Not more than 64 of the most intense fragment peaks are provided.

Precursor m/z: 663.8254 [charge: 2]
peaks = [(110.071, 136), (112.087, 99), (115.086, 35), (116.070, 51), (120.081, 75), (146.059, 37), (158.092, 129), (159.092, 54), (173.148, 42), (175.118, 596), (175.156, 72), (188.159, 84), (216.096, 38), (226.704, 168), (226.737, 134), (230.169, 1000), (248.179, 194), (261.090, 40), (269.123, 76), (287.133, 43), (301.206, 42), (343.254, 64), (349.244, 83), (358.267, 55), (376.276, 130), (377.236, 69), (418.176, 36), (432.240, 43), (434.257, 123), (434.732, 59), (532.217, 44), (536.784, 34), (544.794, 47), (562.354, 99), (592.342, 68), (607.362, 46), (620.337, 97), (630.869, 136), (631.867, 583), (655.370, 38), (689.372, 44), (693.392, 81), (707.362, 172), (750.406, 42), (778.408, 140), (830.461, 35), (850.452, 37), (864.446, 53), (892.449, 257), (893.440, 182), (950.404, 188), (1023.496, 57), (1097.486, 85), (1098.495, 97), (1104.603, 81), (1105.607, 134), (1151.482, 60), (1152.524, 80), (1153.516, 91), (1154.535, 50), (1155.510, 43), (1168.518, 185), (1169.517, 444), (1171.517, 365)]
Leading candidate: (+229.16)-FGWSANMER
How sure: near certain
Monoisotopic mass: 1325.6389 Da
Precursor mass error: -2.0 ppm
Explained intensity: 48%
Bond coverage: 8 of 8
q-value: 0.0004
Stretches of unproven order: none
Fragment ions:
| m/z | ion |
|---|---|
| 112.087 | imm. R-NH3 |
| 120.081 | imm. F |
| 158.092 | y1-NH3+ |
| 159.092 | imm. W |
| 175.118 | y1+ |
| 230.169 | intact tag |
| 287.133 | y2-NH3+ |
| 349.244 | a1+ |
| 377.236 | b1+ |
| 418.176 | y3-NH3+ |
| 434.257 | b2+ |
| 532.217 | y4-NH3+ |
| 592.342 | a3+ |
| 620.337 | b3+ |
| 707.362 | b4+ |
| 750.406 | a5+ |
| 778.408 | b5+ |
| 864.446 | a6+ |
| 892.449 | b6+ |
| 893.440 | b6+ iso1 |
| 950.404 | y8+ |
| 1023.496 | b7+ |
| 1152.524 | b8+ |
| 1153.516 | b8+ iso1 |
| 1154.535 | b8+ iso2 |

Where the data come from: The sample comes from Arabidopsis thaliana. Conditions of this sample: material: whole seedlings. Cleaved with trypsin. Instrument = Q Exactive; fragmentation = HCD.